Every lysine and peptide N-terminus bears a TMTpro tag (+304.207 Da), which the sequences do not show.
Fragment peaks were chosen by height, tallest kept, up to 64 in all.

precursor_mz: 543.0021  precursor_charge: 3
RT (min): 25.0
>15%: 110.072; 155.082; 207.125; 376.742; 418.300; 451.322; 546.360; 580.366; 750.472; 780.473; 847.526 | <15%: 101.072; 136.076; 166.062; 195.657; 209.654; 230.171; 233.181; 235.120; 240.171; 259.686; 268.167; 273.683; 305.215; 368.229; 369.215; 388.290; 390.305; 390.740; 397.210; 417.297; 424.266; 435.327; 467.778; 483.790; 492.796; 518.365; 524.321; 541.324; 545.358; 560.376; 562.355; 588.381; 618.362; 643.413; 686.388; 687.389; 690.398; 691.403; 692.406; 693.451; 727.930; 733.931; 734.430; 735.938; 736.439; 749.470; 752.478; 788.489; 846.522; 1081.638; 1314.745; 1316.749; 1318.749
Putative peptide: LQPHPGLEK (prob. 99%)
PTMs: only the fixed ones
Chemical formula: C62[13C]14H125N15[15N]4O19
Calculated monoisotopic mass: 1625.9750 Da
Precursor mass error: +5.8 ppm
Bond coverage: 8 of 8
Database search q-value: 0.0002
Protein match: Malectin (Mlec, Q6ZQI3)
Position in protein: 220-228
Order taken from the database: none
Labelled peaks:
  546.360 b2
  418.300 b1
  847.526 y5
  451.322 y1
  750.472 y4
  207.125 int. PH-CO
  110.072 imm(H)
  580.366 y2
  155.082 int. PG
  780.473 b4
  752.478 a4
  693.451 y3
  424.266 y5++
  235.120 int. PH
  305.215 tag ion
  518.365 a2
  390.305 a1
  268.167 int. PGL
  397.210 int. PGLE
  390.740 b4++
  101.072 imm(Q)
  643.413 b3
  562.355 y2-H2O
  467.778 b6++
  1081.638 y7
  524.321 b7++
  541.324 y7++
  483.790 y6-H2O++
  492.796 y6++

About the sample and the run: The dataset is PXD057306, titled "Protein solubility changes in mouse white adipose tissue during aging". Taxonomy: Mus musculus. Sample details: run type: fraction series; material: white adipose tissue; fraction: basic pH reverse phase fraction 34. Protein cleavage by trypsin. Note that the data were acquired on Q Exactive HF with HCD fragmentation.